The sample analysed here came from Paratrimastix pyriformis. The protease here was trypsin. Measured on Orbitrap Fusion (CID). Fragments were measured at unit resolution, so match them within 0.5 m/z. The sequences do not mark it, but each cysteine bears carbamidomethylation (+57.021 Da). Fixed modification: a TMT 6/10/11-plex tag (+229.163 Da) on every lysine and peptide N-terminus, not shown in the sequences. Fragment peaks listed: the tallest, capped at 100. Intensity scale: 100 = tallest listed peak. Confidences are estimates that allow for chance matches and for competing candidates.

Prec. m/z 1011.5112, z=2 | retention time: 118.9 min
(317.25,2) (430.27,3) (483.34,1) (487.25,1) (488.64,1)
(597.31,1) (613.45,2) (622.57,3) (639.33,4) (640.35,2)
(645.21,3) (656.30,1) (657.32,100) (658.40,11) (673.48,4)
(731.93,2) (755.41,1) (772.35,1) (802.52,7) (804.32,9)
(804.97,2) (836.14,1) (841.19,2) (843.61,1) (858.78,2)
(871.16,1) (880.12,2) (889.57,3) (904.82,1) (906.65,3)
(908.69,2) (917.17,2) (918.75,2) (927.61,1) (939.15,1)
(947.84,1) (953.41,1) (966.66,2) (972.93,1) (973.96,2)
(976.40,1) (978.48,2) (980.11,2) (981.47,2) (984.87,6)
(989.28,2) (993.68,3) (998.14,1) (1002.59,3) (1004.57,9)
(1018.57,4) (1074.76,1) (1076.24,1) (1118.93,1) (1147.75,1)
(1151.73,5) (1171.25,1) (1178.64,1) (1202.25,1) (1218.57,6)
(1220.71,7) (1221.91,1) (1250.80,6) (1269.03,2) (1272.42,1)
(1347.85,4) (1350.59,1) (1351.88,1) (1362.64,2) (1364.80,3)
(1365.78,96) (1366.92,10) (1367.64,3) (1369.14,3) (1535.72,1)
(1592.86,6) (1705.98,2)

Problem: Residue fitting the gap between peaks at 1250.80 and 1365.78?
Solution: A difference of 114.98 is observed; it matches aspartate (D), residue mass 115.03.

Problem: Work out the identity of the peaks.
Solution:
y6	657.32
y9 +FVD	1018.57
y11 +SD	1220.71
y14 +GWE	1592.86
b2 +SI	430.27
b4 +GW	673.48
b5 +E	802.52
b6 +S	889.57
b7 +D	1004.57
b8 +F	1151.73
b9 +V	1250.80
b10 +D	1365.78
b10-H2O	1347.85
parent-H2O^2	1002.59
y6 13C	658.40
y11 13C	1221.91
b10 13C	1366.92

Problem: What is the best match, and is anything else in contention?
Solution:
1. SIGWESDFVDPQTGVR: 99%

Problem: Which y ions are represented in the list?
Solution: y6, y9, y11 and y14.